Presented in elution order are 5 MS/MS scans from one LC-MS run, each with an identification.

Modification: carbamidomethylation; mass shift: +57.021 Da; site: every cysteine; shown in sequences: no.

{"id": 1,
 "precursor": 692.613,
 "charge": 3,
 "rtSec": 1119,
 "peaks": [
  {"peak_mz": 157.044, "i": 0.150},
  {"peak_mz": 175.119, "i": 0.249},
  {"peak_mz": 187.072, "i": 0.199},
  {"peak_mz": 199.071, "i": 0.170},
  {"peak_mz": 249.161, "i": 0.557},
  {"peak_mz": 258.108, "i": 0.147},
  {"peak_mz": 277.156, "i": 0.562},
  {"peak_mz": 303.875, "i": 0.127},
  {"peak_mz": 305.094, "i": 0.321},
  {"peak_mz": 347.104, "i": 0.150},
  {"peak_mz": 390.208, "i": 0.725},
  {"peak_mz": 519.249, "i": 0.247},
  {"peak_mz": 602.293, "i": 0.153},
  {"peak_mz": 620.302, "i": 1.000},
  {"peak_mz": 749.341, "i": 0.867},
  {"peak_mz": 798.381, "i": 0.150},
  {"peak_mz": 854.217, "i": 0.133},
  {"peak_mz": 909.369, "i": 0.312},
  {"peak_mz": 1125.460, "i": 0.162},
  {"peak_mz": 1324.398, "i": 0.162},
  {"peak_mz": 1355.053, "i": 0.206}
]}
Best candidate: LYACGEAGEDTCETESQR
Assignment confidence: 90%
Modified residues: only the fixed ones; Backbone bonds with an ion: 8 of 17; Observed mass: 2074.817 Da
Ions assigned:
175.119 y1+
187.072 internal-GE
249.161 a2+
258.108 internal-GEA
277.156 b2+
347.104 internal-CGE
390.208 y3+
519.249 y4+
602.293 y5-H2O+
620.302 y5+
749.341 y6+
909.369 y7+
1125.460 y9+

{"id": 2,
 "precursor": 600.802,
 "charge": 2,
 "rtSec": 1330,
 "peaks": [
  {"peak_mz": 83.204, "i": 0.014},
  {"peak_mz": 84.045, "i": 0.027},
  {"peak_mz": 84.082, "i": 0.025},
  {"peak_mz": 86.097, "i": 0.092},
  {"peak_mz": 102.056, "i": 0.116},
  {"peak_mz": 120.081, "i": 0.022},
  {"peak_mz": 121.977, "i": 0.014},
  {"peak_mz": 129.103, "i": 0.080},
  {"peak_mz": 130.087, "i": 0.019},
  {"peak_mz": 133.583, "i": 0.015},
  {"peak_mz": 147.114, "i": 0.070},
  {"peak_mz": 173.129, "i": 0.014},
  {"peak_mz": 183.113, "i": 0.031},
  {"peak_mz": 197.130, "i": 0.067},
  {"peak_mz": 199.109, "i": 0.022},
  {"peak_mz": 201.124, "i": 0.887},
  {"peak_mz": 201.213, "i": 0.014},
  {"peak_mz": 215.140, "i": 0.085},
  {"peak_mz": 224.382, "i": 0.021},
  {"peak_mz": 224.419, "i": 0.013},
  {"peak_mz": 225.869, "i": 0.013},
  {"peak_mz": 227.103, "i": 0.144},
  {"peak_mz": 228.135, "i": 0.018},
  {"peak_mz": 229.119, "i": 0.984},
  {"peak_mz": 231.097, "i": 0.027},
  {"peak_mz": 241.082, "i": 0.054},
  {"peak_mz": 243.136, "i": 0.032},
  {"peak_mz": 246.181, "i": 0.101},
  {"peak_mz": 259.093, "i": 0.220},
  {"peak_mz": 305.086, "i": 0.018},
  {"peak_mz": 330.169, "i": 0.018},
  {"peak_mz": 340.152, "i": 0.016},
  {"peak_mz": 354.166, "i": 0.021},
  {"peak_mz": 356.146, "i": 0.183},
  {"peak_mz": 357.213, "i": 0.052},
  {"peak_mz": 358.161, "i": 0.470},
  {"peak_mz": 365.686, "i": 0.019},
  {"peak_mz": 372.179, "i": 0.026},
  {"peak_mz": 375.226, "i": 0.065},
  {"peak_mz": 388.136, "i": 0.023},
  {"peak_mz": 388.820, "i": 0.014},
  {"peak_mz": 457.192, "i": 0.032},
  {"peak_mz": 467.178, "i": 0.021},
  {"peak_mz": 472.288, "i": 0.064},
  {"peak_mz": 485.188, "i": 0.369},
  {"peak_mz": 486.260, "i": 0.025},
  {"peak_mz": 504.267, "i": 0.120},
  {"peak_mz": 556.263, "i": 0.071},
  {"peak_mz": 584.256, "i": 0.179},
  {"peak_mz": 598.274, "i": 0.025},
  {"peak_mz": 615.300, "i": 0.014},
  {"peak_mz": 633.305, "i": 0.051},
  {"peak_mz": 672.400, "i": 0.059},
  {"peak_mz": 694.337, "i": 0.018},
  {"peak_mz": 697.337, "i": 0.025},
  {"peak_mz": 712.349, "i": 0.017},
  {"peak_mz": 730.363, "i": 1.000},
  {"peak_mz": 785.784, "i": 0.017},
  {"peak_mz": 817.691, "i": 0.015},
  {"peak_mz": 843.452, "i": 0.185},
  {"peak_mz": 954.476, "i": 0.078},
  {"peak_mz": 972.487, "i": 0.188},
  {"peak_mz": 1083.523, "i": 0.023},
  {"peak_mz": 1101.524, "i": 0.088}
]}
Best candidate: VEELPEEEVK
Assignment confidence: 99%
Modified residues: none; Backbone bonds with an ion: 9 of 9; Observed mass: 1199.589 Da
Ions assigned:
84.045 Imm-E-H2O
84.082 Imm-K-NH3
86.097 Imm-L/I
102.056 Imm-E
129.103 y1-H2O+
130.087 y1-NH3+
147.114 y1+
199.109 internal-PE-CO
201.124 a2+
215.140 internal-EL-CO
227.103 internal-PE
229.119 b2+
231.097 internal-EE-CO
241.082 internal-EE-H2O
243.136 internal-EL
246.181 y2+
259.093 internal-EE
330.169 a3+
340.152 b3-H2O+
354.166 internal-EEL-H2O
356.146 internal-PEE
357.213 y3-H2O+
358.161 b3+
365.686 y6++
372.179 internal-EEL
375.226 y3+
388.136 internal-EEE
485.188 internal-PEEE
486.260 y4-H2O+
504.267 y4+
584.256 internal-PEEEV
615.300 y5-H2O+
633.305 y5+
697.337 b6+
712.349 y6-H2O+
730.363 y6+
843.452 y7+
954.476 y8-H2O+
972.487 y8+
1083.523 y9-H2O+
1101.524 y9+

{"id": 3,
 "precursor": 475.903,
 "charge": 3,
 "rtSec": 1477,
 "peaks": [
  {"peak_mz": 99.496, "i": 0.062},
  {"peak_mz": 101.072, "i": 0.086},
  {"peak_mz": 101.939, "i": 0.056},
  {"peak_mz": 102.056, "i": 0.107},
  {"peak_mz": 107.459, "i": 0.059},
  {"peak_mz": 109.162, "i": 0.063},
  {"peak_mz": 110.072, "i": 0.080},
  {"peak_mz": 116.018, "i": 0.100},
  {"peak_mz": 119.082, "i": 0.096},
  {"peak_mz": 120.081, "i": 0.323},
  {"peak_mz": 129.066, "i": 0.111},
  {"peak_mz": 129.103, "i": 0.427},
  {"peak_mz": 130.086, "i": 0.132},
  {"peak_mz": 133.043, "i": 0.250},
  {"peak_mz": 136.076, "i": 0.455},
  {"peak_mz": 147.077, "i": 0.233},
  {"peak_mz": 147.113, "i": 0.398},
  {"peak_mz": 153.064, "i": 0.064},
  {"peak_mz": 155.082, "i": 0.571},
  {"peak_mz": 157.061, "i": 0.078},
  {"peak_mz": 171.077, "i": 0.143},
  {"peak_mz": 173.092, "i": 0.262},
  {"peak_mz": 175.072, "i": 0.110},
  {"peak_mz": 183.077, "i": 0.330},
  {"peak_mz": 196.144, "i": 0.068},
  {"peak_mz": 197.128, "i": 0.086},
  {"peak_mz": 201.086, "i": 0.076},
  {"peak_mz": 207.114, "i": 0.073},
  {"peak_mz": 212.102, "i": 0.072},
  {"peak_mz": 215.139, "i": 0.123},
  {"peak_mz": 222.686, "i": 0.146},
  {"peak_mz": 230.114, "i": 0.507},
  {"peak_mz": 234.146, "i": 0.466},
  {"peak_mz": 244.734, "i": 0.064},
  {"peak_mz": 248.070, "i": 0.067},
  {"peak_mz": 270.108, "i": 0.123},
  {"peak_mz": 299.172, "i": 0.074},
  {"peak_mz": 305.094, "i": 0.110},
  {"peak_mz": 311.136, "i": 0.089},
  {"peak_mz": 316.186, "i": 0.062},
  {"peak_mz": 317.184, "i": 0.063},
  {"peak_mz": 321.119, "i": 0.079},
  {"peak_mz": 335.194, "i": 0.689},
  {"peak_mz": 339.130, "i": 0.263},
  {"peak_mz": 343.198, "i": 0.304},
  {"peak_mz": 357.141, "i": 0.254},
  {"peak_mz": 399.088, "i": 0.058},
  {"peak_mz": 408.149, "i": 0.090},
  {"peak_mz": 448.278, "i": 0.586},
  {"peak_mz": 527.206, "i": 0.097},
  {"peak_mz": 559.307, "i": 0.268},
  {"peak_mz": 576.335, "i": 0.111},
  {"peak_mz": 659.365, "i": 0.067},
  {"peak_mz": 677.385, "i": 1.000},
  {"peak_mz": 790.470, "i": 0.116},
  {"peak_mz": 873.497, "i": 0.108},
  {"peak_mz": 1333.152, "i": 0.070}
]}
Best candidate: EASSCTLTQLTSK
Assignment confidence: 99%
Modified residues: only the fixed ones; Backbone bonds with an ion: 8 of 12; Observed mass: 1424.687 Da
Ions assigned:
101.072 Imm-Q
102.056 a1+
129.103 y1-H2O+
130.086 y1-NH3+
133.043 Imm-C(cam)
147.077 internal-SS-CO
147.113 y1+
157.061 internal-SS-H2O
173.092 a2+
175.072 internal-SS
183.077 b2-H2O+
197.128 internal-TL-H2O
201.086 b2+
212.102 internal-TQ-H2O
215.139 internal-TL
230.114 internal-TQ
234.146 y2+
248.070 internal-SC
270.108 b3-H2O+
316.186 internal-TLT
317.184 y3-H2O+
335.194 y3+
343.198 internal-LTQ
357.141 b4-H2O+
448.278 y4+
559.307 y5-NH3+
576.335 y5+
677.385 y6+
790.470 y7+

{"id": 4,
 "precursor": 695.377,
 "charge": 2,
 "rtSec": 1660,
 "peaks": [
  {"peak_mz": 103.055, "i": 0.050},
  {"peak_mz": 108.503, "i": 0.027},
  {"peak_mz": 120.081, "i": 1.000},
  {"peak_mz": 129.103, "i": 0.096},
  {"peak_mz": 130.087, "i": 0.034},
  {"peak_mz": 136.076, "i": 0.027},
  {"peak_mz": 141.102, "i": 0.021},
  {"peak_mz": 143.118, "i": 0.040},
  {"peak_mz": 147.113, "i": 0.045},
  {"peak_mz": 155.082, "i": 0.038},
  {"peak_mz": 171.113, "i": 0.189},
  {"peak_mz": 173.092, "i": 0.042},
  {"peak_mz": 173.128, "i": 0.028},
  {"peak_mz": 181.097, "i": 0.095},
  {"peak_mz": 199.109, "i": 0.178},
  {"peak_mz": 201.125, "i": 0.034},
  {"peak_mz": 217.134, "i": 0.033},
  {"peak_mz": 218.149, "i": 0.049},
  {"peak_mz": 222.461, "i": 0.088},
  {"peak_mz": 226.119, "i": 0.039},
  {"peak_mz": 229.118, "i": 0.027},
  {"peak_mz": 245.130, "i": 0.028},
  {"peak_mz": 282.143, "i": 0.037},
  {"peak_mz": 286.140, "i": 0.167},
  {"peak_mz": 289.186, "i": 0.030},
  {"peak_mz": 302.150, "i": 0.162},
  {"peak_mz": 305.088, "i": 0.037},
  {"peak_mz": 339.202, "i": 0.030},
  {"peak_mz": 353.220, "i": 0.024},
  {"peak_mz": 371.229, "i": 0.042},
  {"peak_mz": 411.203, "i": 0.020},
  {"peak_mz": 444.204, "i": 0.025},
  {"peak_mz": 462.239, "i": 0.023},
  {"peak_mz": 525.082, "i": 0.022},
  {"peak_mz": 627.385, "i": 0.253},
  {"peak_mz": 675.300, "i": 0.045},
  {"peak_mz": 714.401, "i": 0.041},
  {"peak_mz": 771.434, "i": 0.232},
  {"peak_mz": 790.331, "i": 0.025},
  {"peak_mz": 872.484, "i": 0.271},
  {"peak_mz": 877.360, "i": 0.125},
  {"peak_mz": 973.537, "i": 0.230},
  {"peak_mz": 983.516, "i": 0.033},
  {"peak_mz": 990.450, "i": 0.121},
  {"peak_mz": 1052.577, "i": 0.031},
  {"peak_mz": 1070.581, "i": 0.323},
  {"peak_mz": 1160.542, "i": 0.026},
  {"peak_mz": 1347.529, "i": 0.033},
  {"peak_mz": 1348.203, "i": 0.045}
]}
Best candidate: ATFPTTGSPQLAAK
Assignment confidence: 99%
Modified residues: none; Backbone bonds with an ion: 9 of 13; Observed mass: 1388.739 Da
Ions assigned:
120.081 Imm-F
129.103 y1-H2O+
130.087 y1-NH3+
147.113 y1+
155.082 b2-H2O+
171.113 internal-PT-CO
173.092 b2+
181.097 internal-PT-H2O
199.109 internal-PT
201.125 y2-NH3+
217.134 internal-FP-CO
218.149 y2+
226.119 internal-PQ
245.130 internal-FP
289.186 y3+
302.150 b3-H2O+
339.202 internal-PQL
627.385 y6+
771.434 y8+
872.484 y9+
973.537 y10+
1052.577 y11-H2O+
1070.581 y11+
Probably mixed in: LDGILSDEENQR (2+), giving b2+ 229.118, b3+ 286.140, y5+ 675.300, y6+ 790.331, y7+ 877.360, y8+ 990.450

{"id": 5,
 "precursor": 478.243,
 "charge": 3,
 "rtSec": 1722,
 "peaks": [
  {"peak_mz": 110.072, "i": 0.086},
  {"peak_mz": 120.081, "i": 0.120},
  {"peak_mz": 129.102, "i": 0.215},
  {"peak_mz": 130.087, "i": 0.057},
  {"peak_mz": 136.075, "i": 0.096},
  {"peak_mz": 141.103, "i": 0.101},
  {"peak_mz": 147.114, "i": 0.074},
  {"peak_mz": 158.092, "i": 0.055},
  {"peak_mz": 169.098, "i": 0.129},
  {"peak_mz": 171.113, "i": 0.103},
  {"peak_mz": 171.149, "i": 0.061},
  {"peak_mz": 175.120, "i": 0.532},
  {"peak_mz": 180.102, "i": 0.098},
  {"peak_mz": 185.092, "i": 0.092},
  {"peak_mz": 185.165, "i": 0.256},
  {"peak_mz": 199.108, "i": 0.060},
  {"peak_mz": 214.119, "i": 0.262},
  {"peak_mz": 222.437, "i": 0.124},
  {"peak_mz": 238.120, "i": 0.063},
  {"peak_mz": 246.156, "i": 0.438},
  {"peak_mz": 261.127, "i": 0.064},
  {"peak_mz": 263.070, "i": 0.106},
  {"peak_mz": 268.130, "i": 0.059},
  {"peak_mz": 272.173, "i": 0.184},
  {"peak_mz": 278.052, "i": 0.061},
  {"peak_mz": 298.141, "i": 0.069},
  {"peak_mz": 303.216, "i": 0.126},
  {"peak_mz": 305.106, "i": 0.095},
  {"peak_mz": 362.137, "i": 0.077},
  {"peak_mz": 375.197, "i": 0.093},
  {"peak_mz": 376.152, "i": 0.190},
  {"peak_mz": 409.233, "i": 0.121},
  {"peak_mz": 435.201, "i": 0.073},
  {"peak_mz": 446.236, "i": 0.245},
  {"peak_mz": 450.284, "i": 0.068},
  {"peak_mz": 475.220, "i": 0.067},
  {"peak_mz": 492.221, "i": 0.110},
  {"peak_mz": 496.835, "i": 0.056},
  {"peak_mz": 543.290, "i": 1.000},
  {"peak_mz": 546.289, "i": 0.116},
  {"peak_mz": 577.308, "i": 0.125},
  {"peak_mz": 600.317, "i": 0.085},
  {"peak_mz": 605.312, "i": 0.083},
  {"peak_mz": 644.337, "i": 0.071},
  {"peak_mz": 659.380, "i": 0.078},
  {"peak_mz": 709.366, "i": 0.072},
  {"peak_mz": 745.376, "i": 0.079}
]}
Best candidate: GGVIM[Oxidation]DVTTPAEAR
Assignment confidence: 99%
Modified residues: oxidation on M5; Backbone bonds with an ion: 8 of 13; Observed mass: 1431.707 Da
Ions assigned:
141.103 internal-PA-CO
158.092 y1-NH3+
169.098 internal-PA
171.113 internal-TP-CO
175.120 y1+
199.108 internal-TP
214.119 b3+
246.156 y2+
261.127 internal-IM[Oxidation]
263.070 internal-M[Oxidation]D
298.141 internal-PAE
362.137 internal-M[Oxidation]DV
375.197 y3+
376.152 internal-IM[Oxidation]D
446.236 y4+
475.220 internal-VIM[Oxidation]D
543.290 y5+
644.337 y6+
745.376 y7+

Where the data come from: The sample derives from Sordaria macrospora. Sample details: genotype: wild type; medium: SWG medium. The proteins were cleaved with trypsin. Acquisition: HCD on Q Exactive HF.